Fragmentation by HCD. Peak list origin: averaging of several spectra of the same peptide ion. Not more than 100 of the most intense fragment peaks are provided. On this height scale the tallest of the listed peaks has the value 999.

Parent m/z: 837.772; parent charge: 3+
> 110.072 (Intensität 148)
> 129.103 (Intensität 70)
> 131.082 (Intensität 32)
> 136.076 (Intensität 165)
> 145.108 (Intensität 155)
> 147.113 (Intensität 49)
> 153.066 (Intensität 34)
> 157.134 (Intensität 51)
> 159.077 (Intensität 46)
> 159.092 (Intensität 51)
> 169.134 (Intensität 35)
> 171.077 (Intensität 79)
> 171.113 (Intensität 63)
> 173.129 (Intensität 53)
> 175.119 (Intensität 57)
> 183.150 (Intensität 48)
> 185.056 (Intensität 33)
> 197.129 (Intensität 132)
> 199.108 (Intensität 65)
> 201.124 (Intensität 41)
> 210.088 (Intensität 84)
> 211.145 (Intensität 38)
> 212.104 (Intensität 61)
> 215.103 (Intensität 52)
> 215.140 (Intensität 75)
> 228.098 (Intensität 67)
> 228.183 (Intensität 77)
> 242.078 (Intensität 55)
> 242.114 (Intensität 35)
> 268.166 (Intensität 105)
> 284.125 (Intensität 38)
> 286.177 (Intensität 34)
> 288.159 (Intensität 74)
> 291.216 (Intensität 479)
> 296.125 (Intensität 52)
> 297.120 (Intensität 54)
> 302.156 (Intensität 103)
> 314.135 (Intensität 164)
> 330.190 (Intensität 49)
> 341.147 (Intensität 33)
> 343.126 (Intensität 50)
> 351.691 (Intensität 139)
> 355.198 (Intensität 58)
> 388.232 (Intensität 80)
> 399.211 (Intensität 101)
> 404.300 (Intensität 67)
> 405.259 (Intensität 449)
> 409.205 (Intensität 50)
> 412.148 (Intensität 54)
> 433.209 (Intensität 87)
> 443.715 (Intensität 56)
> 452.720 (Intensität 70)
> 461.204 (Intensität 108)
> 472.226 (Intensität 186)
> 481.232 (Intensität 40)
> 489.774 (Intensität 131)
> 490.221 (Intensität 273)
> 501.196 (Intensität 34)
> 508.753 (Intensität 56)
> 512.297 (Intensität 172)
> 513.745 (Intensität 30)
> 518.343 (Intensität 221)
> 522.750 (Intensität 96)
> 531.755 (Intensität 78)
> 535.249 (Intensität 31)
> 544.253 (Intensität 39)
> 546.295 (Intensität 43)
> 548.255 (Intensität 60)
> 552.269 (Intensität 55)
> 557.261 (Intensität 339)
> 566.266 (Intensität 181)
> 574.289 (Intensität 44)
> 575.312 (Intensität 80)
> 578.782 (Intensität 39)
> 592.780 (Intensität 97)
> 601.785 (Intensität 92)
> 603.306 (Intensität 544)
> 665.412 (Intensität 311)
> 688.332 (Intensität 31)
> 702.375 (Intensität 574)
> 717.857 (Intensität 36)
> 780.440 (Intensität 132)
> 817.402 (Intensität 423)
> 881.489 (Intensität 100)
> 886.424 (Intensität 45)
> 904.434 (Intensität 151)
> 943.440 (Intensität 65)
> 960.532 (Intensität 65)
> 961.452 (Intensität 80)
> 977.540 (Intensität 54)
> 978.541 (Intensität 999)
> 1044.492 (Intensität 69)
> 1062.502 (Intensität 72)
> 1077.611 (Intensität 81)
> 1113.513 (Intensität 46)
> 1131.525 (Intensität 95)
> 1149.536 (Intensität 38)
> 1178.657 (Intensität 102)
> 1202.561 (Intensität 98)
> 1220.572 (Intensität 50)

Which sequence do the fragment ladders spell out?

For precursor m/z 837.772 and charge 3+: neutral mass 2510.294 Da.

y ladder, read from the C-terminal end, beginning with water plus a proton (19.018):
y1 291.216: +272.198 = K(+144.10)
y2 405.259: +114.043 = N
y3 518.343: +113.084 = L/I
y4 665.412: +147.069 = F
y5 780.440: +115.028 = D
y6 881.489: +101.049 = T
y7 978.541: +97.052 = P
y8 1077.611: +99.070 = V
y9 1178.657: +101.046 = T
How far from the last y ion to MH+? 1332.64 = a stretch of undetermined residues

The b-ion series, read from the N-terminus, with a start of 1.007 (one proton):
b2 330.190: +329.183 = a gap that fits A + N, or G + Q, after taking off the terminal +144.10 (order open)
b(n) 490.221: +160.031 = a gap that fits C + G (order open)
b(n) 603.306: +113.085 = L/I
b(n) 702.375: +99.069 = V
b(n) 817.402: +115.027 = D
b(n) 904.434: +87.032 = S
b(n) 961.452: +57.018 = G
b(n) 1062.502: +101.050 = T
b(n) 1149.536: +87.034 = S
b(n) 1220.572: +71.036 = A

Across the two ladders, b 1220.572 to the complement of y 1178.657: 113.08 = L/I

Sequence with mass gaps: <329.183><160.031>LVDSGTSALTVPTDFLNK(itraq4). Leu and Ile weigh the same, so both are written L.

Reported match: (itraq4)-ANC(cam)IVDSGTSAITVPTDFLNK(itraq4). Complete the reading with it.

Gap 329.183 -> (itraq4)-AN (329.182)
Gap 160.031 -> C(cam) (160.031)
Total: 2510.293 Da calculated, 2510.294 Da from the precursor.

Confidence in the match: firm, 99%
Explained peaks: {"978.541": "y(7)", "702.375": "b(5)", "603.306": "b(4)", "291.216": "y(1)", "405.259": "y(2)", "817.402": "b(6)", "665.412": "y(4)", "490.221": "b(3)", "518.343": "y(3)", "314.135": "int PTD", "145.108": "cleaved tag", "904.434": "b(7)", "197.129": "int VP", "780.440": "y(5)", "489.774": "y(7)++", "461.204": "int PTDF", "268.166": "int AIT-H2O", "1178.657": "y(9)", "881.489": "y(6)", "1202.561": "b(11)-H2O", "1131.525": "b(10)-H2O", "1077.611": "y(8)", "575.312": "a(4)", "961.452": "b(8)", "388.232": "y(2)-NH3", "215.140": "int IT", "1062.502": "b(9)", "1044.492": "b(9)-H2O", "199.108": "int PT", "960.532": "y(7)-H2O", "943.440": "b(8)-H2O", "171.113": "int PT-CO", "173.129": "int TV-CO", "215.103": "int VD", "296.125": "int PTD-H2O", "1220.572": "b(11)", "330.190": "b(2)", "159.077": "int GT", "886.424": "b(7)-H2O", "574.289": "int PTDFL", "201.124": "int TV", "1149.536": "b(10)", "169.134": "int VP-CO", "286.177": "int AIT", "131.082": "int GT-CO", "688.332": "int PTDFLN"}